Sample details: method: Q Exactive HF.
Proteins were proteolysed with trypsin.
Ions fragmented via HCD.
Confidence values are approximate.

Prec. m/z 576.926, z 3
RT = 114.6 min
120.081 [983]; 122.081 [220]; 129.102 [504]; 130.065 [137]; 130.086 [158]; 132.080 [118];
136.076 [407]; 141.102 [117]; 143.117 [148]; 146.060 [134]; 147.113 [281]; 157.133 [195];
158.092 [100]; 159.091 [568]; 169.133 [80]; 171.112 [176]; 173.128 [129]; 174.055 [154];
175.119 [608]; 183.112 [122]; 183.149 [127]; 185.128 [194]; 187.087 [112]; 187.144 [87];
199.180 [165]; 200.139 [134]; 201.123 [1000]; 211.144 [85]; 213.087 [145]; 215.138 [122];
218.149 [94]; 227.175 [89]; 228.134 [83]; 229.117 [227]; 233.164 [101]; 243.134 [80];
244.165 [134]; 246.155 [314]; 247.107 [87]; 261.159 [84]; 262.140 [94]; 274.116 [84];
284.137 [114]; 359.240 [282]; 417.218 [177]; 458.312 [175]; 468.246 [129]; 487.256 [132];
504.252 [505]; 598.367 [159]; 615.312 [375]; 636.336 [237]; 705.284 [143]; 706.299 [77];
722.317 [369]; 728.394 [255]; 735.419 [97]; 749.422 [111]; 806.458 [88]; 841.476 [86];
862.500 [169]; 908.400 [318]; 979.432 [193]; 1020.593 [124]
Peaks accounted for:
  175.12 y1 +R
  246.16 y2 +A
  417.22 y4 +GN
  504.25 y5 +S
  722.32 y6 +W[+31.9898]
  908.40 y7 +W
  979.43 y8 +A
  229.12 b2 +DI
  158.09 y1-NH3
  705.28 y6-NH3
  201.12 a2
  215.14 int. IE-CO
  243.13 int. IE
  120.08 imm. F
  159.09 imm. W
Rank 1: DIESTGFAWW[+31.9898]SGNAR, probability 90%
Molecular formula: C76H105N21O26
Matched intensity: 43%
Backbone bonds with an ion: 8 of 14
Measured neutral mass: 1727.756 Da